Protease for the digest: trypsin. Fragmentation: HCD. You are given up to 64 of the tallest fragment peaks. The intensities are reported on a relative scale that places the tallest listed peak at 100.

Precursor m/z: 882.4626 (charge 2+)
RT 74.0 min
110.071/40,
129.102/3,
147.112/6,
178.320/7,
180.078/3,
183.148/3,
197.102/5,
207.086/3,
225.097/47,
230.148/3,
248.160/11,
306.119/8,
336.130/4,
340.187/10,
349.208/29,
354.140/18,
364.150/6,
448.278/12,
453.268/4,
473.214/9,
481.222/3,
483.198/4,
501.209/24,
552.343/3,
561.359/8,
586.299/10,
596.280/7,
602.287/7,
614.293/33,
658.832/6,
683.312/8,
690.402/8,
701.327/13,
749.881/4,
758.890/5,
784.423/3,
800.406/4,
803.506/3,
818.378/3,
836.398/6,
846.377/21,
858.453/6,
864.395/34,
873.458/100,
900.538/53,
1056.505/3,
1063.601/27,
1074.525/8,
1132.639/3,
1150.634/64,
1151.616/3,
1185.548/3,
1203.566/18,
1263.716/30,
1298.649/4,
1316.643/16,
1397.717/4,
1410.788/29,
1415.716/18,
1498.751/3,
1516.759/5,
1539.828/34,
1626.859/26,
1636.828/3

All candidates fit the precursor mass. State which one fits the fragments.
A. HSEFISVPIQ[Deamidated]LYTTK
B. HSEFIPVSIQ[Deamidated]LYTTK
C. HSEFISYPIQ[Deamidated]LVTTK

Select C (HSEFISYPIQ[Deamidated]LVTTK). b and y ions matched: 18 for A, 15 for B and 28 for C.

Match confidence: confident
Matched peaks: y1+ 147.112, y2+ 248.160, y3+ 349.208, y4+ 448.278, y5+ 561.359, y6+ 690.402, y8+ 900.538, y9+ 1063.601, y10+ 1150.634, y11+ 1263.716, y12+ 1410.788, y13+ 1539.828, y14+ 1626.859, b2+ 225.097, b3+ 354.140, b4+ 501.209, b5+ 614.293, b6+ 701.327, b7+ 864.395, b8++ 481.222, b9+ 1074.525, b10+ 1203.566, b10++ 602.287, b11+ 1316.643, b11++ 658.832, b12+ 1415.716, b13+ 1516.759, b13++ 758.890, y1-H2O+ 129.102, y2-H2O+ 230.148, b2-H2O+ 207.086, b3-H2O+ 336.130, b4-H2O+ 483.198, b5-H2O+ 596.280, b6-H2O+ 683.312, b7-H2O+ 846.377, b9-H2O+ 1056.505, b10-H2O+ 1185.548, b11-H2O+ 1298.649, b12-H2O+ 1397.717, b13-H2O+ 1498.751, b13-H2O++ 749.881, b14-H2O++ 800.406, a2+ 197.102, a4+ 473.214, a5+ 586.299, a7+ 836.398, prec-H2O++ 873.458, int. PIQ[Deamidated] 340.187, int. SEF 364.150, int. PIQ[Deamidated]L 453.268, H immonium 110.071